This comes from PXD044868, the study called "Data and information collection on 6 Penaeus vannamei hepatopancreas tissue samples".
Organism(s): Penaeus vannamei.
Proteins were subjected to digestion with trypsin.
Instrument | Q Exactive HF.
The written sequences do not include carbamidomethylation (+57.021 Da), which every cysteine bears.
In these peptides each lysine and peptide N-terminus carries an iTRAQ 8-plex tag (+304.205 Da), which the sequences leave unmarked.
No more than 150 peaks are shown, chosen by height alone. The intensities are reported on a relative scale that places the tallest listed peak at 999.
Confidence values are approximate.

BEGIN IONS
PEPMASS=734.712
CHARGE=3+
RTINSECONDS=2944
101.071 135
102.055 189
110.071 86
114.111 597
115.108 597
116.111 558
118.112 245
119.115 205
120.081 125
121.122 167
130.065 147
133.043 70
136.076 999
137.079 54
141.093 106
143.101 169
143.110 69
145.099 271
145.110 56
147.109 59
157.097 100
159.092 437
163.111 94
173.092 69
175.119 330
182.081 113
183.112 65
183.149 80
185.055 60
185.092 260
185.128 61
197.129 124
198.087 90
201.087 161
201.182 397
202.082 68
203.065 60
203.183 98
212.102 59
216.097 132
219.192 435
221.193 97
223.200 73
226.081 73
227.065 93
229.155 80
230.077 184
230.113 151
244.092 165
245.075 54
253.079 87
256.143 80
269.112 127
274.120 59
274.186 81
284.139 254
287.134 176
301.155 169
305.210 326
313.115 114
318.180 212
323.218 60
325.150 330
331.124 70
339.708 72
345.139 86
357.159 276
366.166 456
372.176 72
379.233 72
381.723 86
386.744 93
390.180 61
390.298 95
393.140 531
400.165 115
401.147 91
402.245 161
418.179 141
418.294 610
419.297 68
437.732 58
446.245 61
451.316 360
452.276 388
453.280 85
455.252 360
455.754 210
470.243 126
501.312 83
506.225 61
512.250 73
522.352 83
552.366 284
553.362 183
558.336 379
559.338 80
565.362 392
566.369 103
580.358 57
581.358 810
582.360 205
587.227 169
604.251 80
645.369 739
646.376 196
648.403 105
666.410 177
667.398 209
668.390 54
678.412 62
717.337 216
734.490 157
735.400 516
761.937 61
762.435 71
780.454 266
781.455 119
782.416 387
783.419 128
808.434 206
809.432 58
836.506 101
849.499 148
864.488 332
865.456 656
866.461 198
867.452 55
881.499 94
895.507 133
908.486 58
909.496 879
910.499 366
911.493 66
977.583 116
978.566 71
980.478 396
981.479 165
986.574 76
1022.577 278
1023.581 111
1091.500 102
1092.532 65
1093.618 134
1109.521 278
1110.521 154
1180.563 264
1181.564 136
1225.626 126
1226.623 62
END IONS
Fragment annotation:
m/z 175.12: y1 +R
m/z 274.19: y2 +V
m/z 402.25: y3 +Q
m/z 501.31: y4 +V
m/z 558.34: y5 +G
m/z 645.37: y6 +S
m/z 808.43: y7 +Y
m/z 865.46: y8 +G
m/z 980.48: y9 +D
m/z 1109.52: y10 +E
m/z 1180.56: y11 +A
m/z 452.28: b1 +F
m/z 565.36: b2 +L
m/z 666.41: b3 +T
m/z 780.45: b4 +N
m/z 909.50: b5 +E
m/z 1022.58: b6 +L
m/z 1093.62: b7 +A
m/z 1091.50: y10-H2O
m/z 648.40: b3-H2O
m/z 762.44: b4-H2O
m/z 881.50: a5
m/z 345.14: internal-TNE
m/z 101.07: imm(Q)
m/z 102.06: imm(E)
m/z 136.08: imm(Y)
m/z 305.21: whole tag
m/z 114.11: reporter ion
m/z 115.11: reporter ion
m/z 116.11: reporter ion
m/z 118.11: reporter ion
m/z 119.12: reporter ion
m/z 121.12: reporter ion
m/z 137.08: imm(Y) isotope
m/z 453.28: b1 isotope
m/z 559.34: y5 isotope
m/z 566.37: b2 isotope
m/z 646.38: y6 isotope
m/z 781.46: b4 isotope
m/z 809.43: y7 isotope
m/z 866.46: y8 isotope
m/z 910.50: b5 isotope
m/z 981.48: y9 isotope
m/z 1023.58: b6 isotope
m/z 1110.52: y10 isotope
m/z 1181.56: y11 isotope
Sequence: FLTNELAEDGYSGVQVR
Confidence: secure
From protein: 40S ribosomal protein S3 (C7M84_019115, A0A423SFL3) | Residues: 46-62